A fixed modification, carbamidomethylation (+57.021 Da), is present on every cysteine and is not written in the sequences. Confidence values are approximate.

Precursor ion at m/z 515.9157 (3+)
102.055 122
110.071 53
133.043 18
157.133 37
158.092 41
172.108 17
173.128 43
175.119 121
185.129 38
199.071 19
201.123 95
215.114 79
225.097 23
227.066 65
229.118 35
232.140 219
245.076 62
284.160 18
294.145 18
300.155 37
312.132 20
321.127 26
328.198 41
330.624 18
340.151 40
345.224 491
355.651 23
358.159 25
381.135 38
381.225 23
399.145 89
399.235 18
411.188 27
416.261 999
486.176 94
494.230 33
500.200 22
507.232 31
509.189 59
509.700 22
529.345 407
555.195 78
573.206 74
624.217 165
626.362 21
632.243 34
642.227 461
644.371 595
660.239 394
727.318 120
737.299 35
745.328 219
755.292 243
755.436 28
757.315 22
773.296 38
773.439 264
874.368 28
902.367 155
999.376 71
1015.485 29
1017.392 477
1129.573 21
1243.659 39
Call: CTHSSSIEDLALGR (99%)
Mods: only the fixed ones
Formula: C62H104N20O24S
Calculated mass: 1544.7253 Da
Precursor mass error: -0.0 ppm
Intensity explained: 79%
Cleavages seen: 10 of 13
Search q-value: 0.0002
Order not fixed by the main ion series: C1-H3, I7-E8
Marked peaks:
mz,ion
175.119,y1+
232.140,y2+
345.224,y3+
416.261,y4+
529.345,y5+
644.371,y6+
399.145,b3+
486.176,b4+
573.206,b5+
660.239,b6+
330.624,b6++
902.367,b8+
1017.392,b9+
158.092,y1-NH3+
215.114,y2-NH3+
328.198,y3-NH3+
399.235,y4-NH3+
626.362,y6-H2O+
1129.573,y11-H2O+
381.135,b3-H2O+
555.195,b5-H2O+
642.227,b6-H2O+
999.376,b9-H2O+
500.200,b9-H2O++
133.043,a1+
632.243,a6+
874.368,a8+
157.133,int(LA-CO)
173.128,int(SI-CO)
185.129,int(LA)
201.123,int(SI)
225.097,int(HS)
227.066,int(ED-H2O)
229.118,int(DL)
245.076,int(ED)
300.155,int(DLA)
312.132,int(HSS)
340.151,int(IED-H2O)
358.159,int(IED)
102.055,E immonium
110.071,H immonium

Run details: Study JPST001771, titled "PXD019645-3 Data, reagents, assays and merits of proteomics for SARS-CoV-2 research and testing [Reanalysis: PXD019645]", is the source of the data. Digest: trypsin. Instrument for these spectra: Orbitrap Fusion Lumos.